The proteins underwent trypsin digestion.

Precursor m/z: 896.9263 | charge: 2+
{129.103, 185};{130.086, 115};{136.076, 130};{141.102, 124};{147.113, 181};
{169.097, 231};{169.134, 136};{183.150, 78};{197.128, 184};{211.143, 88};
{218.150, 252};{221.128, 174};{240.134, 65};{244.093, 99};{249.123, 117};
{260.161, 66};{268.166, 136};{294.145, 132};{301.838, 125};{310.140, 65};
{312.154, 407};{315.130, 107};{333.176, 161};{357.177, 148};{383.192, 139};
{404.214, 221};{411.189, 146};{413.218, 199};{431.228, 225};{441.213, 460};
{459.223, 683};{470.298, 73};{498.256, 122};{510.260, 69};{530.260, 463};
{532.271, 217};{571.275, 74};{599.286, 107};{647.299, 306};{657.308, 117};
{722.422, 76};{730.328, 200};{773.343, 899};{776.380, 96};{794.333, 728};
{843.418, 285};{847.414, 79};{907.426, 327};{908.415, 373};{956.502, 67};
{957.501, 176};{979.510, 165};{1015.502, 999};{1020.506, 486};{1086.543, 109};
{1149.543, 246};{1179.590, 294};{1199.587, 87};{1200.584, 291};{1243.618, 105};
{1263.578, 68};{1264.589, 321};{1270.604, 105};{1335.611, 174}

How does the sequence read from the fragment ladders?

Neutral precursor mass: 1791.838 Da, from m/z 896.9263 at charge 2+.

y ions: C-terminus first, starting mass water plus a proton (19.018):
y1 147.113: +128.095 = K
y2 218.150: +71.037 = A
y3 333.176: +115.026 = D
y4 404.214: +71.038 = A
y5 532.271: +128.057 = Q
y6 647.299: +115.028 = D
y7 794.333: +147.034 = M(+15.99)
y8 907.426: +113.093 = L/I
y9 1020.506: +113.080 = L/I
y10 1149.543: +129.037 = E
y11 1263.578: +114.035 = N
The whole peptide (MH+) lies 529.27 above the last y ion, matching residues not identified by this step

b series (read from the N-terminus; start 1.007, a proton):
b? 312.154: +311.147 = residues not identified by this step
b? 459.223: +147.069 = F
b? 530.260: +71.037 = A
b? 773.343: +243.083 = a gap, perhaps D + Q, or E + N, or G + W

The steps fix [311.147 Da]FANELLM[Oxidation]DQADAK, where a mass stands for residues that they leave open. Each L may be isoleucine.

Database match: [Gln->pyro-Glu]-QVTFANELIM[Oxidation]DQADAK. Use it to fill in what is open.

311.147 Da is [Gln->pyro-Glu]-QVT, whose residues add up to 311.148.
Total: 1791.835 Da calculated, 1791.838 Da from the precursor.

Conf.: 99%
Fragment matches: 147.113 is y1; 218.150 is y2; 333.176 is y3; 404.214 is y4; 532.271 is y5; 647.299 is y6; 794.333 is y7; 907.426 is y8; 1020.506 is y9; 1149.543 is y10; 1263.578 is y11; 312.154 is b3; 459.223 is b4; 530.260 is b5; 773.343 is b7; 129.103 is y1-H2O; 130.086 is y1-NH3; 843.418 is y8-CH4SO; 956.502 is y9-CH4SO; 1199.587 is y11-CH4SO; 294.145 is b3-H2O; 441.213 is b4-H2O; 431.228 is a4; 221.128 is int(TF-CO); 244.093 is int(NE); 249.123 is int(TF); 315.130 is int(ANE); 357.177 is int(NEL)